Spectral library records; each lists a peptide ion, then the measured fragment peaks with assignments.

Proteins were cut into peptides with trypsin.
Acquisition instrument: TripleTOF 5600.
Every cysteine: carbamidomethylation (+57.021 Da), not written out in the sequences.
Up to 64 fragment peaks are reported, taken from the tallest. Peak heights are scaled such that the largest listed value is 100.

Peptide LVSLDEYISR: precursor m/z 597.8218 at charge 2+
110.070|2
136.076|4 immonium Y
185.164|15 a2
207.184|4
209.138|4
213.163|10 b2
216.143|2
245.074|5 internal-DE
247.030|4
262.158|5
282.181|5 b3-H2O
300.191|4 b3
322.152|24
434.209|5
445.198|5
454.137|4
521.229|4
538.304|9 y4
562.253|6
580.284|5
588.817|4 p-H2O++
639.398|2
649.311|6
667.352|11 y5
764.378|2
782.363|16 y6
809.511|4
820.398|4 b7
880.540|4
887.410|2
895.446|16 y7
982.480|100 y8
992.456|2
992.508|1
1081.504|2
1081.562|6 y9
1194.495|4
1408.398|1
1549.824|1
1640.850|2
Probability correct: 0.99

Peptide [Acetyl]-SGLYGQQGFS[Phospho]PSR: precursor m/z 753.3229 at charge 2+
136.076|10 immonium Y
169.059|4 b2-H2O
175.121|5 y1
221.092|3 internal-YG
254.152|6
272.161|38 a3
282.144|6 b3-H2O
300.156|82 b3
314.143|4 internal-GQQ
349.152|11 internal-YGQ
359.205|46 y3
411.204|3
428.227|14 y4-H3PO4
435.223|3 a4
463.218|42 b4
477.206|4 internal-YGQQ
508.191|4 y4-H2O
520.239|12 b5
526.201|35 y4
570.297|6
575.292|11 y5-H3PO4
595.242|4 y10-NH3++
603.752|16 y10++
632.315|40 y6-H3PO4
641.328|4
648.304|8 b6
673.267|8 y5
730.289|45 y6
742.365|6
743.348|19
758.350|5 b7-H2O
760.373|15 y7-H3PO4
776.351|20 b7
833.377|15 b8
840.348|7 y7-H2O
841.324|29 y7-NH3
858.341|11 y7
870.418|7
871.404|5
888.432|11 y8-H3PO4
910.409|4
927.453|6
928.425|9
945.453|74 y9-H3PO4
963.458|13
966.500|5
968.409|5 y8-H2O
969.378|16 y8-NH3
980.443|12 b9
986.412|4 y8
1008.393|5
1025.431|4 y9-H2O
1026.402|7 y9-NH3
1043.427|100 y9
1049.462|5 b10-H3PO4
1091.472|4
1108.516|37 y10-H3PO4
1126.540|4
1189.448|3 y10-NH3
1206.489|48 y10
1319.584|3 y11
1376.600|7 y12
1407.666|23
1487.638|10
Probability correct: 0.98

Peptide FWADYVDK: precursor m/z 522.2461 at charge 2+
120.081|41 immonium F
130.066|5
130.088|7 y1-NH3
132.085|5
136.077|37 immonium Y
143.987|10
147.094|14
159.096|17
175.086|31
207.983|5
218.004|7
233.986|8
234.973|7
235.146|14
239.176|68
258.126|5 internal-WA
261.133|7
262.032|10
262.140|17 y2
288.131|5
306.160|34 a2
334.156|20 b2
350.131|14
356.123|4
361.205|12 y3
378.037|7
440.192|3 y7-NH3++
449.198|3
483.271|3
508.213|4
605.310|2
639.300|9 y5
640.257|2
692.322|3 y6-H2O
710.331|100 y6
711.343|3
748.282|2
750.308|2
782.346|2 b6
896.426|17 y7
897.390|2 b7
1172.340|1
1272.947|1
1275.586|1
1290.646|1
1542.546|1
1652.715|1
Probability correct: 0.99

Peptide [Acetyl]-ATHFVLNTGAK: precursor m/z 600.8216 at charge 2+
113.074|16
120.077|33
130.087|25 y1-NH3
136.079|16
147.113|25 y1
175.113|41
239.110|25
285.146|41
300.100|31
324.168|25 a3
339.173|16
352.161|100 b3
363.180|17
376.220|33 y4
490.259|49 y5
499.234|83 b4
552.300|16
570.307|16 a5
580.276|25 b5-H2O
598.299|41 b5
603.313|25
603.363|25
702.411|42 y7
711.390|33 b6
760.364|16
820.443|16
822.418|16
842.375|16
849.387|16
849.475|67 y8
873.474|16
888.481|25
965.465|25 b9-H2O
978.448|25
986.544|16 y9
1132.541|16
1467.723|8
1580.890|8
1639.882|8
1886.894|9
Probability correct: 0.99

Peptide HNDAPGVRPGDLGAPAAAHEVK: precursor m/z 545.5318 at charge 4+
110.072|100 immonium H
141.103|12 internal-AP-CO
147.114|8 y1
155.086|7
169.098|12 internal-AP
207.087|13
209.104|11 internal-AH
235.084|14 b2-NH3
239.114|8 internal-HE-CO
240.135|15 internal-APA
246.181|12 y2
249.097|13 internal-HE-H2O
252.109|30 b2
267.109|25 internal-HE
270.108|12 internal-PGD
280.141|16 internal-AAH
311.173|9 internal-APAA
338.147|22 internal-AHE
348.168|13 internal-HEV-H2O
349.126|18 b3-H2O
350.113|10 b3-NH3
351.177|12 internal-AAAH
357.214|12 y3-H2O
366.177|8 internal-HEV
367.137|25 b3
375.226|7 y3
393.225|19
409.186|29 internal-AAHE
420.236|12
438.176|20 b4
448.231|13 internal-PAAAH
480.222|19
508.252|13
512.282|18 y4
577.275|25 internal-PAAAHE
579.287|12
583.319|22 y5
654.358|43 y6
662.326|10
676.343|14
678.401|7
680.353|8
725.395|47 y7
750.393|34
822.449|57 y8
822.452|44
849.462|16
865.417|14
892.501|25
920.498|27
963.538|18
979.466|19
991.532|9
1035.523|9
1078.568|9
1106.564|8
1116.524|33 b11
1149.571|10
1192.610|13
1220.610|12
1286.627|50 b13
1329.667|17 a14
1357.672|82 b14
2179.115|30 p
Probability correct: 0.99